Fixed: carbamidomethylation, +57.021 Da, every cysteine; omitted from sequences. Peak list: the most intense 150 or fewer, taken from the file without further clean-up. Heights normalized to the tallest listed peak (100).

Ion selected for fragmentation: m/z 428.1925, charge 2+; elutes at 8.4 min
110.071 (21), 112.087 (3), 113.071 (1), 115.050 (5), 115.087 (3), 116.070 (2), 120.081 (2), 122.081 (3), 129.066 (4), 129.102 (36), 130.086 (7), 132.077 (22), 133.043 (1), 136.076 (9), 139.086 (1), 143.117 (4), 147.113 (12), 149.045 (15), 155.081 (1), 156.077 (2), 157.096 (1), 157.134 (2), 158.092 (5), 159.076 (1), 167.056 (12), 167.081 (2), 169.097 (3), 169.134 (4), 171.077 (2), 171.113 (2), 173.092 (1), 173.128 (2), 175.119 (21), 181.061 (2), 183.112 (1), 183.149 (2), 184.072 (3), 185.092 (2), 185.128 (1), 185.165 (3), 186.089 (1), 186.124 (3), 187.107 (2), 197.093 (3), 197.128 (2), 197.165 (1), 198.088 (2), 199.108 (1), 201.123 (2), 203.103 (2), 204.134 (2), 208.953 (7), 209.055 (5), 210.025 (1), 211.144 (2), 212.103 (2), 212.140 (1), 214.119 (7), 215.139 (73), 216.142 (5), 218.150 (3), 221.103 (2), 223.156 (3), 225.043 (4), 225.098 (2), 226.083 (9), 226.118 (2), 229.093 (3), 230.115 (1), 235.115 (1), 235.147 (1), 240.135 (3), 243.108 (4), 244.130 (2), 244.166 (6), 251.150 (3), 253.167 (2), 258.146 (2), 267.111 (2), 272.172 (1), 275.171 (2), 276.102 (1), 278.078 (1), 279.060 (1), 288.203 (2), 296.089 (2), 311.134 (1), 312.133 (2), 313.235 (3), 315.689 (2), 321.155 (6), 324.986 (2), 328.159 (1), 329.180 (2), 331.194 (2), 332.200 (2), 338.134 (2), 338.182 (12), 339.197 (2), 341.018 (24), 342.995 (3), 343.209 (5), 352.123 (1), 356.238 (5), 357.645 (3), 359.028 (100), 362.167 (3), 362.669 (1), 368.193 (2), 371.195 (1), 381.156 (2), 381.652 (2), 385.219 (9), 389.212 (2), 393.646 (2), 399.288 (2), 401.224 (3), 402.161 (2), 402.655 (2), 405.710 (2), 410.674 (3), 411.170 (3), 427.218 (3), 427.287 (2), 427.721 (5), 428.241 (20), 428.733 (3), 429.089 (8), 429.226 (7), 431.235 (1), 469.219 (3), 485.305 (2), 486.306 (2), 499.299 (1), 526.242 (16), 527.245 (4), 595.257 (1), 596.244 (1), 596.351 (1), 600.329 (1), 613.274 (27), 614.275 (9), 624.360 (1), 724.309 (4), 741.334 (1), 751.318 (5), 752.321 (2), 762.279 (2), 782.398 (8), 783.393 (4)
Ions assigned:
175.119	y1 +R
338.182	y2 +Y
469.219	y3 +M
526.242	y4 +G
613.274	y5 +S
741.334	y6 +Q
243.108	b2 +NQ
158.092	y1-NH3
321.155	y2-NH3
595.257	y5-H2O
596.244	y5-NH3
724.309	y6-NH3
362.167	y6-H2O++
225.098	b2-H2O
226.083	b2-NH3
312.133	b3-H2O
112.087	imm R-NH3
136.076	imm Y
362.669	y6-H2O++ isotope
527.245	y4 isotope
614.275	y5 isotope
Candidate sequences: {"NQSGMYR": 0.99}
PTMs: none
Explained intensity: 18%
Cleavages seen: 6 of 6
Residues whose order the peaks leave open: none

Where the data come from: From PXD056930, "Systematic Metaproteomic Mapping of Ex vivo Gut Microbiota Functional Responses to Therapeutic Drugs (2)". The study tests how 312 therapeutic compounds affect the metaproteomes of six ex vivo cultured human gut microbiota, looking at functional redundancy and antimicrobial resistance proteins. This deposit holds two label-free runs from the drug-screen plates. Peptides were generated by digestion with trypsin. Note that the data were acquired on Orbitrap Exploris 480 with HCD fragmentation.